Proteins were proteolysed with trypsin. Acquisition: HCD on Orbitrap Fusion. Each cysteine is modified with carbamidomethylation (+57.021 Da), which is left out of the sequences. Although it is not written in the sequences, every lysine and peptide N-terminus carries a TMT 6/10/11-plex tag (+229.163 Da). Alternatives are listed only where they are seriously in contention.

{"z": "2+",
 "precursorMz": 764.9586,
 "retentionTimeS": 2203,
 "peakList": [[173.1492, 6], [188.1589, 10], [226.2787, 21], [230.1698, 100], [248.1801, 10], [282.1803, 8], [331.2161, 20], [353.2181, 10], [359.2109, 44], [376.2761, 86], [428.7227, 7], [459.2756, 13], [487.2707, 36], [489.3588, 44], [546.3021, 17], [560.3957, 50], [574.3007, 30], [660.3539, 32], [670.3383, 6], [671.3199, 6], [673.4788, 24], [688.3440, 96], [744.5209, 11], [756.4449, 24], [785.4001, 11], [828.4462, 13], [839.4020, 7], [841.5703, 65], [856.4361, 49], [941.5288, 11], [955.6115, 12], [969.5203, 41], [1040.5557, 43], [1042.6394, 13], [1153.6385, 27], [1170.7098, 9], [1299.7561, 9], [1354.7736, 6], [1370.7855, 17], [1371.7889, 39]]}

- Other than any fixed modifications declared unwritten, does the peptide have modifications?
  No modification to report.

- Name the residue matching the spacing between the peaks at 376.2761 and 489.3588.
  gap=113.0827; residue=leucine or isoleucine (L/I); residue mass=113.0841

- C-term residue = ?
  Lysine, K.

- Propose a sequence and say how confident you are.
  1. EQSNPALAIK	0.99

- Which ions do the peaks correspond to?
  230.17 is intact tag; 282.18 is PAL internal; 331.22 is a1; 353.22 is PALA internal; 359.21 is b1; 376.28 is y1; 459.28 is a2; 487.27 is b2; 489.36 is y2; 546.30 is a3; 560.40 is y3; 574.30 is b3; 660.35 is a4; 670.34 is b4-H2O; 671.32 is b4-NH3; 673.48 is y4; 688.34 is b4; 744.52 is y5; 756.44 is precursor-NH3++; 785.40 is b5; 839.40 is b6-NH3; 841.57 is y6; 856.44 is b6; 941.53 is a7; 955.61 is y7; 969.52 is b7; 1040.56 is b8; 1042.64 is y8; 1153.64 is b9; 1170.71 is y9

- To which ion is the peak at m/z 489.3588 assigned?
  At m/z 489.3588 the ion is y2, which denotes the last 2 residues (IK), charge 1+.

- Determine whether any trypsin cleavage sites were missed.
  It has none.

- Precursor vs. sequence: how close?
  Referenced to the computed m/z of 764.9586, the error is 0.0 ppm.